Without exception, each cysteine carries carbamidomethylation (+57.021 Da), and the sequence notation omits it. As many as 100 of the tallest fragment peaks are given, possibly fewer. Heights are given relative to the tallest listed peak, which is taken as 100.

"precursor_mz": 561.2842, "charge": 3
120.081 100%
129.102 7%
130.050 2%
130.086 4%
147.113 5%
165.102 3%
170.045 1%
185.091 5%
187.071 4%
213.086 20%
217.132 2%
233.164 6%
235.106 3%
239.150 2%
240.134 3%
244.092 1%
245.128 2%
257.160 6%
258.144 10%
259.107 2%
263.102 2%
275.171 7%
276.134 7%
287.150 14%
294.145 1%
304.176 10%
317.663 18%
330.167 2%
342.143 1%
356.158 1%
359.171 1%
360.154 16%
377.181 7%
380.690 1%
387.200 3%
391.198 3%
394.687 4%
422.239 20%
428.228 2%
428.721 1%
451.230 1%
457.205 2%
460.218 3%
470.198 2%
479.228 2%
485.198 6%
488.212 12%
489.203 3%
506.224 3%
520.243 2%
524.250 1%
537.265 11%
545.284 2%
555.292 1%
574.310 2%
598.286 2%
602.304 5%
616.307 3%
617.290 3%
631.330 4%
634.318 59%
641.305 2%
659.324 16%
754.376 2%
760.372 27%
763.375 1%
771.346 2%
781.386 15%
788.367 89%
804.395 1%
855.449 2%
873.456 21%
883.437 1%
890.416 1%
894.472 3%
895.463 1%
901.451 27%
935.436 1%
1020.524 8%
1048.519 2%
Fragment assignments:
120.081 → Imm-F
129.102 → y1-H2O
130.086 → y1-NH3
147.113 → y1
185.091 → int(PS)
187.071 → int(GE)
213.086 → int(PD)
217.132 → int(FP-CO)
235.106 → int(DF-CO)
244.092 → int(GGE)
245.128 → int(FP)
257.160 → y2-H2O
258.144 → y2-NH3
263.102 → int(DF)
275.171 → y2
276.134 → int(FQ)
287.150 → b2-NH3
304.176 → b2
317.663 → y5²⁺
330.167 → b7²⁺
356.158 → int(PSGGG)
360.154 → int(FPD)
391.198 → y6²⁺
394.687 → b8²⁺
422.239 → y3
451.230 → b9²⁺
485.198 → int(PSGGGE)
488.212 → int(PDFQ)
520.243 → y4-NH3
537.265 → y4
545.284 → b5
574.310 → a6
602.304 → b6
616.307 → y5-H2O
617.290 → y5-NH3
631.330 → a7
634.318 → y5
641.305 → y12²⁺
659.324 → b7
760.372 → a8
763.375 → y6-H2O
771.346 → b8-NH3
781.386 → y6
788.367 → b8
873.456 → a9
883.437 → b9-H2O
894.472 → y7
901.451 → b9
1020.524 → a10
1048.519 → b10
ID: FRPSGGGELFPDFQK, probability 99%
PTMs: none | Formula: C78H112N20O22 | Calculated mass: 1680.8260 Da | Precursor mass error: +2.8 ppm | Bonds covered: 12 of 14 | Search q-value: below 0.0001 | Organism: Phaeodactylum tricornutum

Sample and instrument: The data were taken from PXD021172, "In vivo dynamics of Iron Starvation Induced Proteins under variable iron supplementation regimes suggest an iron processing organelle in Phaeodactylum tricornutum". The specimen is from Phaeodactylum tricornutum. The sample: material: cells. The sample was digested using trypsin. Spectra were acquired on Q Exactive Plus.